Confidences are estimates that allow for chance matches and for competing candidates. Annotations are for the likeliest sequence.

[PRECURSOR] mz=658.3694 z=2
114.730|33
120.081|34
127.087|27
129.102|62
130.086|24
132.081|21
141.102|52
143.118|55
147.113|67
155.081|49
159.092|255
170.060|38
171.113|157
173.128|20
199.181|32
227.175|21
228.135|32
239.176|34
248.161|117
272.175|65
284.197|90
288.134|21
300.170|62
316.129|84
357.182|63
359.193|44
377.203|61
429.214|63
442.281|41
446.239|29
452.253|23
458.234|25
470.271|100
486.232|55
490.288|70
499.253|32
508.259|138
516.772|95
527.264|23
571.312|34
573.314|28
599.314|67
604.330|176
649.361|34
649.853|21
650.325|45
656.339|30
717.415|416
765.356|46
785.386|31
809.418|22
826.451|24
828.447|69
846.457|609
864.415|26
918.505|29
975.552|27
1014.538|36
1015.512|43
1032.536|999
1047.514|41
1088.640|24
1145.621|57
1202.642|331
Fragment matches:
147.113: y1
248.161: y2
377.203: y3
490.288: y4
604.330: y5
717.415: y6
846.457: y7
1032.536: y8
516.772: y8++
1145.621: y9
573.314: y9++
1202.642: y10
171.113: b2
284.197: b3
599.314: b5
826.451: b7
129.102: y1-H2O
130.086: y1-NH3
359.193: y3-H2O
828.447: y7-H2O
1015.512: y8-NH3
508.259: y8-NH3++
809.418: b7-NH3
143.118: a2
649.361: p-H2O++
649.853: p-NH3++
228.135: int. LN
272.175: int. IW-CO
288.134: int. WE-CO
300.170: int. IW
316.129: int. WE
429.214: int. IWE
486.232: int. GIWE
159.092: W immonium
Best candidate: IGIWELNLETK
Posterior probability: 99%
Alternative assignments: none close
PTMs: none
Formula: C61H98N14O18
Monoisotopic mass: 1314.7184 Da
Mass error: +4.5 ppm
Matched intensity: 81%
Bonds covered: 10 of 10
From protein: histidine kinase (Celly_3194, F0REJ6)
Measured neutral mass: 1314.724 Da

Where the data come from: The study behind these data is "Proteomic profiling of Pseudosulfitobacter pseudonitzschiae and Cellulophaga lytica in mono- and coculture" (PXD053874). Species listed for the study: Cellulophaga lytica and Pseudosulfitobacter pseudonitzschiae. Digestion enzyme: trypsin. Instrument: Orbitrap Exploris 480, HCD.